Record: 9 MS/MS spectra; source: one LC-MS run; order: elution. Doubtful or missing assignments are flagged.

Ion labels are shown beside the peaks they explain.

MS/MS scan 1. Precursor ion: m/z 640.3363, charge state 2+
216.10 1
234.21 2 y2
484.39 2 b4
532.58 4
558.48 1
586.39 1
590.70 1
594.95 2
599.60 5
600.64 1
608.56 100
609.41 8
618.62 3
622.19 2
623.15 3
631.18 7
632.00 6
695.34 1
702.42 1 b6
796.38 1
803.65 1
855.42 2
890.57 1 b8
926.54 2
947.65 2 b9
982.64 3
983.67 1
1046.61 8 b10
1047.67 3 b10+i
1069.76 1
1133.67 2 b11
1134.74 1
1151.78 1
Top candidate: LVRDAM[Oxidation]TSGVSK, 0.90

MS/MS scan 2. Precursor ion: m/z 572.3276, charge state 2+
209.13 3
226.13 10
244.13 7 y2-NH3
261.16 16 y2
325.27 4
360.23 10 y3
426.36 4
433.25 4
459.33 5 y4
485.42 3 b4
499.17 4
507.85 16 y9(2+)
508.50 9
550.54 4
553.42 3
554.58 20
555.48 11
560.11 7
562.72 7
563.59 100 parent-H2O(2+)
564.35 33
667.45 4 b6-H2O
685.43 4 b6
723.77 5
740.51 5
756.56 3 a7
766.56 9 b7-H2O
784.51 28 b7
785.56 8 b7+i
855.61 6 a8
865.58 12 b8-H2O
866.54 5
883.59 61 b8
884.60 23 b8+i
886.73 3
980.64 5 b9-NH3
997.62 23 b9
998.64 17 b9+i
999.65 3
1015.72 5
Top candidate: EQARVTVVNK, 0.99

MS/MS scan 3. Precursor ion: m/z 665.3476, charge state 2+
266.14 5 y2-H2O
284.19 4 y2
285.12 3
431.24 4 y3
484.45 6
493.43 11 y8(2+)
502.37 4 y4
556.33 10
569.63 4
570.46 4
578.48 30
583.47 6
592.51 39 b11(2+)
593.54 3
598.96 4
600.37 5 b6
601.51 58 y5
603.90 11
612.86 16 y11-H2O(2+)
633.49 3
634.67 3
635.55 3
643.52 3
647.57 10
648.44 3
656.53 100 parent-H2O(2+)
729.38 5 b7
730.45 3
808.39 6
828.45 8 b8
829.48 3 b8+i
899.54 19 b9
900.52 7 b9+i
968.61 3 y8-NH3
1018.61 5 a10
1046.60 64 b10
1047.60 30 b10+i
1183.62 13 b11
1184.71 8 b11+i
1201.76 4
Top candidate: SGAEVREVAFHK, 0.95

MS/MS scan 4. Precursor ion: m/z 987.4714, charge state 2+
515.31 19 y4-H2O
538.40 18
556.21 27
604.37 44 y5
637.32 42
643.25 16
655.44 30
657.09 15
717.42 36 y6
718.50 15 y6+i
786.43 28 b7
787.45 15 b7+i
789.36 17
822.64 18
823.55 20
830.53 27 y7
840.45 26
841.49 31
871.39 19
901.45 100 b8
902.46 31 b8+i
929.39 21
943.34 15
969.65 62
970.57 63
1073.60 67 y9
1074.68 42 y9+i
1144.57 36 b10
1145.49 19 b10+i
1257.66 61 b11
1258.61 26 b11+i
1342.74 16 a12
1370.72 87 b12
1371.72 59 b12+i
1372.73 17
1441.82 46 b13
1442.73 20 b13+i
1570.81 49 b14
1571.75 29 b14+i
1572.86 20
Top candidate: VTRDNAEDNEIIAEQEK, 0.99

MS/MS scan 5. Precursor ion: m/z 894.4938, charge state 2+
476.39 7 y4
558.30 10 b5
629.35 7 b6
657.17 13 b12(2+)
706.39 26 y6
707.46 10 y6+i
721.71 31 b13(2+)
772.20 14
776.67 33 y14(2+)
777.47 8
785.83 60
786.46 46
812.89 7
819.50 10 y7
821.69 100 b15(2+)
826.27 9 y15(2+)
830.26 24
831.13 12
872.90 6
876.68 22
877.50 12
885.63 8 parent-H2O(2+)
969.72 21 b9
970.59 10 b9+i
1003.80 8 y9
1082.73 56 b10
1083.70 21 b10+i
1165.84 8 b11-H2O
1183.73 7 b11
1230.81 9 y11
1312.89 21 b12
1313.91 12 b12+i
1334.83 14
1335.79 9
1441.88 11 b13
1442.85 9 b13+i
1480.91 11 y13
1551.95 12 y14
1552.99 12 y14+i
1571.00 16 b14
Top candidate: HVAHLARLAITEEEAK, 0.99

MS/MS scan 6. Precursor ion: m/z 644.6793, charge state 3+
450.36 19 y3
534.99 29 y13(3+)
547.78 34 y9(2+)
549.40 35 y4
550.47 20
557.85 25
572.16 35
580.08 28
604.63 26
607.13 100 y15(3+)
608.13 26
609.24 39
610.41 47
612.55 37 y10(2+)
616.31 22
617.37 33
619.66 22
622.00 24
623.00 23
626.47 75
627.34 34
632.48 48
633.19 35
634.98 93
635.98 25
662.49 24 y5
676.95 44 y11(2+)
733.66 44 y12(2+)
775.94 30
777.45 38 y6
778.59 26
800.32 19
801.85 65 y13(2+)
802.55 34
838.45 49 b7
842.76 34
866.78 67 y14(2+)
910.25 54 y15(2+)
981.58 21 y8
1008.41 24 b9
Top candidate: LSEHLEELGFDLVRFK, 0.99

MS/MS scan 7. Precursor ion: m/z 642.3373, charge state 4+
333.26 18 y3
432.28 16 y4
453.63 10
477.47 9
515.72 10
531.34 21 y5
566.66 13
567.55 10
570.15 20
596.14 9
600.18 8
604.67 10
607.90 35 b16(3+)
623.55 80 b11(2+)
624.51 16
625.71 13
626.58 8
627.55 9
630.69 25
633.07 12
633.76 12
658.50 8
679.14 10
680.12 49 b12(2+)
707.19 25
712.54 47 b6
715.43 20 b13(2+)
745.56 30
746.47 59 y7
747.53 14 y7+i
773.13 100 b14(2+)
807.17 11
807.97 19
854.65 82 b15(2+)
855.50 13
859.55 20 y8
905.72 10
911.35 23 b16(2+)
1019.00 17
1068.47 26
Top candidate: VFRHTAAYDALIADYLTNVVGEK, 0.99

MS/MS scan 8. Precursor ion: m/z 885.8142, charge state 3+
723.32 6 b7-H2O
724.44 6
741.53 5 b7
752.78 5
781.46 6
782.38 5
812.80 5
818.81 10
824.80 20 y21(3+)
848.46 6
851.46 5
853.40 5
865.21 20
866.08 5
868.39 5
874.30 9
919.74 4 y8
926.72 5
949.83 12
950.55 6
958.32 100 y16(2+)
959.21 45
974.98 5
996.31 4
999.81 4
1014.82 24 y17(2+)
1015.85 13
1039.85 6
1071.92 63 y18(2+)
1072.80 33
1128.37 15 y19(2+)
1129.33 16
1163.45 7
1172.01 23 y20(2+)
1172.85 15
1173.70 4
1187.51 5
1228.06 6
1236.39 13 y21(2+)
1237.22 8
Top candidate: LAESLNLPLEQIM[Oxidation]HMPQHILLAK, 0.60 / LAESLNLPLEQIMHM[Oxidation]PQHILLAK, 0.40

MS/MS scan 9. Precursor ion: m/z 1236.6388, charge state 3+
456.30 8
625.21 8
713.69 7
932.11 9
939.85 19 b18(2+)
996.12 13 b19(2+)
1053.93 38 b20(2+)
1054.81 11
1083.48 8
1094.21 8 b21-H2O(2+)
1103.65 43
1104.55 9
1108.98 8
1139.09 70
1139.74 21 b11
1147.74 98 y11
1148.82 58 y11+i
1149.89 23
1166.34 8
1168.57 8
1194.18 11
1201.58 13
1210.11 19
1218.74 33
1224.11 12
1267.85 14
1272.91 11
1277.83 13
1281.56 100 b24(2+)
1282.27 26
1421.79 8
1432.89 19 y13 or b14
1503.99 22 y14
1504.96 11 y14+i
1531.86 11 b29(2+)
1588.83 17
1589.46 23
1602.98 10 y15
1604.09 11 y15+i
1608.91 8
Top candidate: LLSGAEDALLRHGVDTNDIDVAWVPGAFEIPFAAK, 0.60

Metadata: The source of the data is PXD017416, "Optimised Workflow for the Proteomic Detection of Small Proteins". The specimen is from Bacillus subtilis subsp. subtilis str. 168. Recorded for this sample: strain: 168 trp+; material: cells (intracellular proteins); extract: Lys-C digest; method: LTQ Orbitrap Elite, CID. Fragmentation was done with CID. MS2 resolution: low (0.5 m/z tolerance).